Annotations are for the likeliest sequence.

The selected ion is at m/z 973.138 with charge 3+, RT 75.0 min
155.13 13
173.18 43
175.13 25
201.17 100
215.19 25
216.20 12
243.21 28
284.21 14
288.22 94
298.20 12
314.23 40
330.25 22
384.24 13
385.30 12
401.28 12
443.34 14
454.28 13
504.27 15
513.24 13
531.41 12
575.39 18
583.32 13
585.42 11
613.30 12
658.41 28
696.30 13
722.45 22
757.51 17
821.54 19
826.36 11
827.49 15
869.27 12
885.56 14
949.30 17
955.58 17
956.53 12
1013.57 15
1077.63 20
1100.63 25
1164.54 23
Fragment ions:
173.18 → a2
175.13 → y1
201.17 → b2
288.22 → y2
314.23 → b3
443.34 → b4
504.27 → y4
575.39 → y5
722.45 → y6
821.54 → y7
827.49 → b8-17
1077.63 → y10
1100.63 → b10-17
1164.54 → y11
Proposed sequence: AEIESNTVIC(cam)HGVETLSGAQVM(ox)ATDLR
How sure: fairly high, 90%
Lower-ranked matches: none found
PTMs: carbamidomethylation on C10 and oxidation on M22
Calculated monoisotopic mass: 2916.3957 Da
Explained intensity: 55%
Measured neutral mass: 2916.392 Da

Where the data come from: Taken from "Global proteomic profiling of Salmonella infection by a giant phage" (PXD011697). Conditions of this sample: organism: Salmonella enterica serovar Typhimurium; material: cells; medium: M9CA medium with glucose. Proteins were proteolysed with trypsin. Recorded on Orbitrap Fusion Lumos. Fragments were measured at unit resolution, so match them within 0.5 m/z.